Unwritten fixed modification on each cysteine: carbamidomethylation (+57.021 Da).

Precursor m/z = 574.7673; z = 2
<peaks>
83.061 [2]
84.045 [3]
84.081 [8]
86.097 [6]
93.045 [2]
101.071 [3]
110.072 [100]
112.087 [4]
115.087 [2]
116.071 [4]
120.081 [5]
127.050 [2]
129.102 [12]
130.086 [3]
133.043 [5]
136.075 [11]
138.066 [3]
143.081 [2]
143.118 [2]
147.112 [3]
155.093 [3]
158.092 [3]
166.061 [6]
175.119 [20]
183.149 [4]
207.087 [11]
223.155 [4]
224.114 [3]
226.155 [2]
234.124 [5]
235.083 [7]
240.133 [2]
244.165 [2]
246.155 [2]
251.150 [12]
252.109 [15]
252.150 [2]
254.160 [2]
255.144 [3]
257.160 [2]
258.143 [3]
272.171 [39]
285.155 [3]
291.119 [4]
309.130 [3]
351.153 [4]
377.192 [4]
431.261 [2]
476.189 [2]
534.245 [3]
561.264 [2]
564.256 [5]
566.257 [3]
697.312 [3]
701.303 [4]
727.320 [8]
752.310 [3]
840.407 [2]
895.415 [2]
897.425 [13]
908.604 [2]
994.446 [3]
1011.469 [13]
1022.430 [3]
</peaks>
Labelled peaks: [(86.097, "imm. L/I"), (110.072, "imm. H"), (112.087, "imm. R-NH3"), (133.043, "imm. C(cam)"), (136.075, "imm. Y"), (158.092, "y1-NH3"), (175.119, "y1"), (224.114, "a2"), (235.083, "b2-NH3"), (246.155, "y2"), (252.109, "b2"), (285.155, "internal NGL"), (291.119, "b3-H2O"), (309.130, "b3"), (476.189, "y4-NH3"), (564.256, "y5"), (566.257, "precursor-NH3++"), (727.320, "y6"), (840.407, "y7"), (897.425, "y8"), (994.446, "y9-NH3"), (1011.469, "y9")]
Best match: HNGLYACSAR - confident, 99%
Modifications: only the fixed ones
Formula: C47H73N17O15S
Error: +0.7 ppm
Bonds covered: 7 of 9
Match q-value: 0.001
Protein's organism: Homo sapiens

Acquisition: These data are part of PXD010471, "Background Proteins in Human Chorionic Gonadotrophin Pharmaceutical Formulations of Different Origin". Sampled organism(s): Homo sapiens. Digestion of the proteins employed trypsin. Mass spectrometer: Q Exactive. Fragmentation method: HCD.